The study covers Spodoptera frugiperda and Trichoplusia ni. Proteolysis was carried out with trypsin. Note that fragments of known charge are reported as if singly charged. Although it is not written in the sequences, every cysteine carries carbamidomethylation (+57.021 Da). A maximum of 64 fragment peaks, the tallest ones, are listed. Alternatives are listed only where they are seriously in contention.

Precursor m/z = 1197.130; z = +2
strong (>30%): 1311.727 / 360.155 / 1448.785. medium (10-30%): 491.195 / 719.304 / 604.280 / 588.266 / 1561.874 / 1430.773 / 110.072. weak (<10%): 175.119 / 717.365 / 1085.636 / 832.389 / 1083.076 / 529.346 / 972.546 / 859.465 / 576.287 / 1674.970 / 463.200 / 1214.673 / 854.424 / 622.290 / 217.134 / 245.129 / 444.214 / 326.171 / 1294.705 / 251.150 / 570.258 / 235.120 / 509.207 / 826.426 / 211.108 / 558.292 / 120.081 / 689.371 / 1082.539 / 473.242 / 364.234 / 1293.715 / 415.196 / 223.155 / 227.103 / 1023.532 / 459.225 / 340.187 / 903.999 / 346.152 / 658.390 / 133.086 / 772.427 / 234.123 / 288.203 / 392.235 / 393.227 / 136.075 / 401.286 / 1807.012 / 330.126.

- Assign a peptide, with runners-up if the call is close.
  1. [+42.0106]-SVPFDMLLHPELLSNEQLIR - 0.99

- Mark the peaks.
  imm H	110.072
imm F	120.081
y1	175.119
b2-H2O	211.108
int(PF-CO)	217.134
int(LH-CO)	223.155
int(PE)	227.103
int(HP)	235.120
int(PF)	245.129
int(LH)	251.150
y2	288.203
b3	326.171
int(PEL)	340.187
int(PFD)	360.155
int(LLH)	364.234
y3	401.286
int(VPFD)	459.225
b4	473.242
int(PFDM)	491.195
y4	529.346
b5-H2O	570.258
b5	588.266
int(PFDML)	604.280
y5	658.390
int(PFDMLL)	717.365
b6	719.304
y6	772.427
b7	832.389
y7	859.465
y8	972.546
b9	1082.539
y18^2	1083.076
y9	1085.636
y10	1214.673
y11-H2O	1293.715
y11-NH3	1294.705
y11	1311.727
y12-H2O	1430.773
y12	1448.785
y13	1561.874
y14	1674.970

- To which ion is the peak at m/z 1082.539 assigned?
  m/z 1082.539 = b9; the first 9 residues (SVPFDMLLH), charge 1+.